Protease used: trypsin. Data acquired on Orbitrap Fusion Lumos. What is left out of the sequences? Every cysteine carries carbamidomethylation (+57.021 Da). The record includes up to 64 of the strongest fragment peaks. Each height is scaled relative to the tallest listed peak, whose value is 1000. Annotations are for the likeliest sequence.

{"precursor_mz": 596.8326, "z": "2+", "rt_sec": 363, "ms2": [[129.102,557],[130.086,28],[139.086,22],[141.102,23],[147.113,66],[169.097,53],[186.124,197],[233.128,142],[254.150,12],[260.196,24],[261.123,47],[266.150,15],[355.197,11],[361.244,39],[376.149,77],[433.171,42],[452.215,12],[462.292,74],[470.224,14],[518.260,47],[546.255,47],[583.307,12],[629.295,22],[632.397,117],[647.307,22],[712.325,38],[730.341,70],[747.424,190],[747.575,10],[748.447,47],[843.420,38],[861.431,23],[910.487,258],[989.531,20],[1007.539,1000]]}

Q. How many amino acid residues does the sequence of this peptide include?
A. Length: 11 residues.

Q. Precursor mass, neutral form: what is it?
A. A neutral mass of 1191.651 Da follows from (m/z − 1.00728) × 2.

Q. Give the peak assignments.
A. y1 +K at 147.113; y2 +I at 260.196; y3 +T at 361.244; y4 +T at 462.292; y6 +GI at 632.397; y7 +D at 747.424; y8 +Y at 910.487; y9 +P at 1007.539; b2 +GK at 186.124; y1-H2O at 129.102; y1-NH3 at 130.086; y9-H2O at 989.531; b2-NH3 at 169.097; b3-NH3 at 266.150; PY-CO internal at 233.128; PY internal at 261.123; PYD internal at 376.149; PYDG internal at 433.171; PYDGI internal at 546.255; PYDGIT internal at 647.307

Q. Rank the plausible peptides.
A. GKPYDGITTIK
ID confidence: 99%
Not ruled out: none

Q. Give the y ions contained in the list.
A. y1, y2, y3, y4, y6, y7, y8 and y9.

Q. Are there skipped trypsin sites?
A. No missed cleavages.